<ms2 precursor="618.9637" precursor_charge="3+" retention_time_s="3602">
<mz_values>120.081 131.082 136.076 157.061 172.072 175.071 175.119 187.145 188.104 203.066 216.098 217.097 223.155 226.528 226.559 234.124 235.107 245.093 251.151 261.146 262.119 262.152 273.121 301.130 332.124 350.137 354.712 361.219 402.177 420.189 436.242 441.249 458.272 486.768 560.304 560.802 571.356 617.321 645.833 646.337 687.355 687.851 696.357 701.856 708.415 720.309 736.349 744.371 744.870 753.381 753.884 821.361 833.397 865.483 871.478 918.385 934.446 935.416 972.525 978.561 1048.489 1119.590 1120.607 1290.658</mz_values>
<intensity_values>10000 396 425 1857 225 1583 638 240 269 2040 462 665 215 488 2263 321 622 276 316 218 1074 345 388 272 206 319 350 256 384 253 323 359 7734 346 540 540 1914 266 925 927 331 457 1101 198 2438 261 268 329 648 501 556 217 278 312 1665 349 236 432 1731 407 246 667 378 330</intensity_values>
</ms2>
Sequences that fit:
1. SDFNTGNFTYHIPVSR (0.99)
Molecular formula: C83H119N23O26; Monoisotopic mass: 1853.8697 Da; Explained intensity: 81%; Bonds covered: 14 of 15; Source protein: Pyruvate decarboxylase (FOMPIDRAFT_1025354, S8DTF3); Residues: 310-325; Precursor neutral mass: 1853.869 Da; Stretches of unproven order: S1-D2
Annotation: 120.081 -> F immonium | 458.272 -> y4 | 708.415 -> y6 | 203.066 -> b2 | 571.356 -> y5 | 972.525 -> y8 | 871.478 -> y7 | 175.071 -> a2 | 696.357 -> y12^2 | 262.119 -> int. FN | 646.337 -> y11^2 iso1 | 645.833 -> y11^2 | 1119.590 -> y9 | 744.870 -> y13-NH3^2 | 175.119 -> y1 | 753.884 -> y13^2 iso1 | 560.802 -> y9^2 iso1 | 560.304 -> y9^2 | 753.381 -> y13^2 | 216.098 -> int. NT | 687.851 -> y12-H2O^2 iso1 | 136.076 -> Y immonium | 273.121 -> int. NTG | 402.177 -> int. TYH | 441.249 -> y4-NH3 | 354.712 -> y6^2 | 486.768 -> y8^2 | 262.152 -> y2 | 687.355 -> y12-H2O^2 | 1290.658 -> y11 | 744.371 -> y13-H2O^2 | 436.242 -> y7^2 | 234.124 -> int. FN-CO | 350.137 -> b3 | 251.151 -> int. HI | 301.130 -> int. YH | 188.104 -> int. NT-CO | 617.321 -> y10^2 | 361.219 -> y3 | 420.189 -> int. FNTG | 172.072 -> int. GN | 223.155 -> int. HI-CO | 332.124 -> b3-H2O

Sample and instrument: The origin of the sample is Fomitopsis pinicola. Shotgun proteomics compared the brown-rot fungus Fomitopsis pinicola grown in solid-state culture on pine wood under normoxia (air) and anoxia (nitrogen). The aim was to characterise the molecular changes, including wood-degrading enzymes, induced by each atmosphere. Digestion protease: trypsin. Tandem mass spectra were obtained on Orbitrap Exploris 480.